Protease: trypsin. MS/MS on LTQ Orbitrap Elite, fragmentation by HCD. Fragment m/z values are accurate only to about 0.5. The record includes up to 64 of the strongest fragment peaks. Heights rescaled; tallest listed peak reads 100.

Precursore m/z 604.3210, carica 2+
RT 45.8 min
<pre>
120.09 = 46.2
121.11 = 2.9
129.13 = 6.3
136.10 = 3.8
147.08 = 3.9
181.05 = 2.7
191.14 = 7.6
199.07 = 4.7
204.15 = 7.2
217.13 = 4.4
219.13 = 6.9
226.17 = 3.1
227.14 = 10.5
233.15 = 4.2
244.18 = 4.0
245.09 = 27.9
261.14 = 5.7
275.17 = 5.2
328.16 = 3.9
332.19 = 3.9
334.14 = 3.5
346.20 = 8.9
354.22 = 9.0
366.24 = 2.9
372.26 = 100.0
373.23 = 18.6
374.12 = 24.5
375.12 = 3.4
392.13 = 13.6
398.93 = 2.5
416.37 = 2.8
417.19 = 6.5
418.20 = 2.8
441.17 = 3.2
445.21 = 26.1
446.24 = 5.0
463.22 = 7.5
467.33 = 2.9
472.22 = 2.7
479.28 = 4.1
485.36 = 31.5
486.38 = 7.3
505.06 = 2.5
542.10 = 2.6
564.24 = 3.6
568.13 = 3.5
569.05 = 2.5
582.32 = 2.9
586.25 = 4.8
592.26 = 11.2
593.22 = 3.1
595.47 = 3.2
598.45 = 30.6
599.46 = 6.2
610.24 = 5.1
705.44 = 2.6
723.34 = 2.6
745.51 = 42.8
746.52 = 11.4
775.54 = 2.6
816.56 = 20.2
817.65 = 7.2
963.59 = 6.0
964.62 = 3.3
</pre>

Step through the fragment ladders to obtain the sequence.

At charge 2+, a precursor m/z of 604.3210 gives a neutral mass of 1206.627 Da.

y series, read from the C-terminus, beginning at water plus a proton (19.018):
y1 147.08: +128.06 = K/Q
y2 204.15: +57.07 = G
y3 275.17: +71.02 = A
y4 372.26: +97.09 = P
y5 485.36: +113.10 = L/I
y6 598.45: +113.09 = L/I
y7 745.51: +147.06 = F
y8 816.56: +71.05 = A
y9 963.59: +147.03 = F
Whole peptide (MH+) minus the last y ion: 244.04 = a gap that may be D + E, or F + P, or L/I + M, or M(+15.99) + P (this step gives no order)

Take a proton (1.007) as the start and read the b series from the N-terminus:
b2 245.09: +244.08 = a gap that may be D + E, or F + P, or L/I + M, or M(+15.99) + P (this step gives no order)
b3 392.13: +147.04 = F
b4 463.22: +71.09 = A
b5 610.24: +147.02 = F
b6 723.34: +113.10 = L/I

That gives <244.08>FAFLLPAG(K/Q); these steps do not settle the rest. Any L could be I.

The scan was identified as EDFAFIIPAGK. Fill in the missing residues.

ED accounts for the 244.08 gap (calc. 244.070).
The whole peptide comes to 1206.628 Da, against 1206.627 measured.

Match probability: 0.99
Assigned peaks:
120.09  imm(F)
129.13  y(1)-H2O
147.08  y(1)
204.15  y(2)
217.13  a(2)
227.14  b(2)-H2O
245.09  b(2)
275.17  y(3)
354.22  y(4)-H2O
372.26  y(4)
373.23  y(4) iso1
374.12  b(3)-H2O
375.12  b(3)-H2O iso1
392.13  b(3)
445.21  b(4)-H2O
446.24  b(4)-H2O iso1
463.22  b(4)
485.36  y(5)
486.38  y(5) iso1
582.32  a(5)
592.26  b(5)-H2O
593.22  b(5)-H2O iso1
598.45  y(6)
599.46  y(6) iso1
610.24  b(5)
705.44  b(6)-H2O
723.34  b(6)
745.51  y(7)
746.52  y(7) iso1
816.56  y(8)
817.65  y(8) iso1
963.59  y(9)
964.62  y(9) iso1